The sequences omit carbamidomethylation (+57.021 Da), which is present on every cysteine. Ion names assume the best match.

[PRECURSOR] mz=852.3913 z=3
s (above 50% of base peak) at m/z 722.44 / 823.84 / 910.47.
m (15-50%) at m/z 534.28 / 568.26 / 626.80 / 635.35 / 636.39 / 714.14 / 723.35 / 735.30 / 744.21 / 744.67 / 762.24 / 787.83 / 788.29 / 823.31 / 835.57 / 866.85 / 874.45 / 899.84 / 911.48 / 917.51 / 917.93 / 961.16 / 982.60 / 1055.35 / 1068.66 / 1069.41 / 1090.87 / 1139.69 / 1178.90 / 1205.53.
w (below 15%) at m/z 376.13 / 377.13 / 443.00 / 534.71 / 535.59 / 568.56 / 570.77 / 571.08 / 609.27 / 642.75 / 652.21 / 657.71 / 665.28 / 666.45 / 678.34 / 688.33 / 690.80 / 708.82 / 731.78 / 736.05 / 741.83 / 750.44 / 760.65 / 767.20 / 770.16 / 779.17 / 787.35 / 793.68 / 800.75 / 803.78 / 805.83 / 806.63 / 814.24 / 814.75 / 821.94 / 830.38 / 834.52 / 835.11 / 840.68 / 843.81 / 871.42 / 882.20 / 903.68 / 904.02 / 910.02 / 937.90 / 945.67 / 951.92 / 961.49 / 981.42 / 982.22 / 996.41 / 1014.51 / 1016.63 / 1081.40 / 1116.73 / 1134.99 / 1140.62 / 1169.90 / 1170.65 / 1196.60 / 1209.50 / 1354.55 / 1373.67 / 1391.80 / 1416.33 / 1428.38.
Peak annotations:
ion	m/z
y4	376.13
y6	534.28
y7	635.35
b13 2+	665.28
b14 2+	708.82
y8	722.44
y8 isotope	723.35
b15 2+	744.67
b16 2+	787.83
b17 2+	823.84
b18 2+	866.85
y10	910.47
y10 isotope	911.48
b19 2+	917.51
b20 2+	961.16
y11	981.42
y11 isotope	982.22
b22 2+	1055.35
y12	1068.66
b23 2+	1090.87
y13	1139.69
y13 isotope	1140.62
b25 2+	1169.90
Candidate: LRDGEEEPSASSASASASTSTSASAAK
Certainty: confident, 99%
Chemical formula: C100H167N31O47
Monoisotopic mass: 2554.1631 Da
Explained intensity: 40%
Backbone bonds with an ion: 12 of 26
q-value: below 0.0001

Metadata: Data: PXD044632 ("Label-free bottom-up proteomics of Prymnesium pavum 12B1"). The sample was obtained from Prymnesium parvum. The sample: strain: 12B1; material: lyophilized cell pellet; extract: tryptic peptides (urea/SDS lysate). Protein digestion was performed with trypsin. Tandem mass spectra were obtained on Orbitrap Fusion by means of CID fragmentation. Fragments were measured at unit resolution, so match them within 0.5 m/z.